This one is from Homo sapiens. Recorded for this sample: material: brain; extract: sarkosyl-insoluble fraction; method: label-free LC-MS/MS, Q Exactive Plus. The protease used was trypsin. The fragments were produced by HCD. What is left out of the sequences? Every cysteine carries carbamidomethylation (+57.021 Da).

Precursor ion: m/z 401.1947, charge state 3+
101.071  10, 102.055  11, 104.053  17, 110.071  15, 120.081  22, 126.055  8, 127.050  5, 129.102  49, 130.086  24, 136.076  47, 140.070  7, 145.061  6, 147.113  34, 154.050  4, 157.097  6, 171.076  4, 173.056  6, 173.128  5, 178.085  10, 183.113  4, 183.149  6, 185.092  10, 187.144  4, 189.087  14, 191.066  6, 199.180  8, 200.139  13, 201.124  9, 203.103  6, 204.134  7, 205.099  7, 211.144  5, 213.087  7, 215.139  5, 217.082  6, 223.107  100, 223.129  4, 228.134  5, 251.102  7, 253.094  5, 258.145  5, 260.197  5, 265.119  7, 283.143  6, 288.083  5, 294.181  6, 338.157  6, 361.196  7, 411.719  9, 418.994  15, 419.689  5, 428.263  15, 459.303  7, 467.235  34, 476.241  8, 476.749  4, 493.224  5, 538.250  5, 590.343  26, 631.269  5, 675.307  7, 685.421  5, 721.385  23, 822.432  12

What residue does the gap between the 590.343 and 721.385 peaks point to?
gap=131.042; residue=methionine (M); residue mass=131.040

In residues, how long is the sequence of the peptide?
Its length is 10 residues.

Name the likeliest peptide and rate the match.
SYETMMRVGK 99%

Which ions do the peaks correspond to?
147.113: y_1
204.134: y_2
459.303: y_4
590.343: y_5
721.385: y_6
361.196: y_6^2
822.432: y_7
411.719: y_7^2
476.241: y_8^2
251.102: b_2
129.102: y_1-H2O
130.086: y_1-NH3
467.235: y_8-H2O^2
223.107: a_2
157.097: VG internal
102.055: E immonium
104.053: M immonium
136.076: Y immonium

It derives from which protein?
Receptor expression-enhancing protein 2 (REEP2, Q9BRK0), residues 114 to 123.

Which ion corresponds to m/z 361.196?
The peak at m/z 361.196 is assigned to y_6^2, which represents the last 6 residues (MMRVGK), charge 2+.